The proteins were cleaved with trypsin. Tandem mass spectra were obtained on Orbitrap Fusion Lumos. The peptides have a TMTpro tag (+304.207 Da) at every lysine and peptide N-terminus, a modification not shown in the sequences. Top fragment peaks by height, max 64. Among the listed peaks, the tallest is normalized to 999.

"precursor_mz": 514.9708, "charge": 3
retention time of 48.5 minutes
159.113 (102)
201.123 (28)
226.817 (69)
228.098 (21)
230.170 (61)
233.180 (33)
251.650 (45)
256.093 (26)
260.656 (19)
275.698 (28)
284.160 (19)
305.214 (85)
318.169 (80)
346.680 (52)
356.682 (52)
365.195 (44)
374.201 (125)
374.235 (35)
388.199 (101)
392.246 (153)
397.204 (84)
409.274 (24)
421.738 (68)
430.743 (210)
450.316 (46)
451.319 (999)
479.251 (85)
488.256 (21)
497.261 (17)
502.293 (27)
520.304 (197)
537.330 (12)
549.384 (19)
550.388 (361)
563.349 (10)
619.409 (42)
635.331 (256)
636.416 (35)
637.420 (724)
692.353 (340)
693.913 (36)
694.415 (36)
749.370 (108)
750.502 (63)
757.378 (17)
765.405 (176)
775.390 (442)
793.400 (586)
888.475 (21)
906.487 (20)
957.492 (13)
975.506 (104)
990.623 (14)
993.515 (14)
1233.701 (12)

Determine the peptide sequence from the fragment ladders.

The precursor at m/z 514.9708 with charge 3+ has a neutral mass of 1541.891 Da.

Start at 19.018 (water plus a proton) and follow the y series from the C-terminus:
y1 451.319: +432.301 = K(+304.21)
y2 550.388: +99.069 = V
y3 637.420: +87.032 = S
y4 750.502: +113.082 = L/I
Delta (MH+ - last y): 792.40 = a stretch that the mass alone does not identify

b series, reading in from the N-terminus, initial value a proton (1.007):
b1 392.246: +391.239 = S with the terminal +304.21
b2 520.304: +128.058 = Q
b3 635.331: +115.027 = D
b4 692.353: +57.022 = G
b5 793.400: +101.047 = T
b6 906.487: +113.087 = L/I
b7 993.515: +87.028 = S
Last b ion to whole peptide (MH+, less water): 531.37 = a gap that could be K(+304.21) + V

Match = SQDGTISVK, mass (calc.) = 1541.891 Da. The ladders do not distinguish L from I.

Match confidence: 99%
Fragment annotation: 451.32 y(1), 637.42 y(3), 793.40 b(5), 775.39 b(5)-H2O, 550.39 y(2), 692.35 b(4), 635.33 b(3), 520.30 b(2), 765.41 a(5), 392.25 b(1), 975.51 b(7)-H2O, 305.21 intact tag, 750.50 y(4), 619.41 y(3)-H2O, 275.70 y(2)²⁺, 201.12 internal IS, 502.29 b(2)-H2O, 888.48 b(6)-H2O, 906.49 b(6), 993.52 b(7)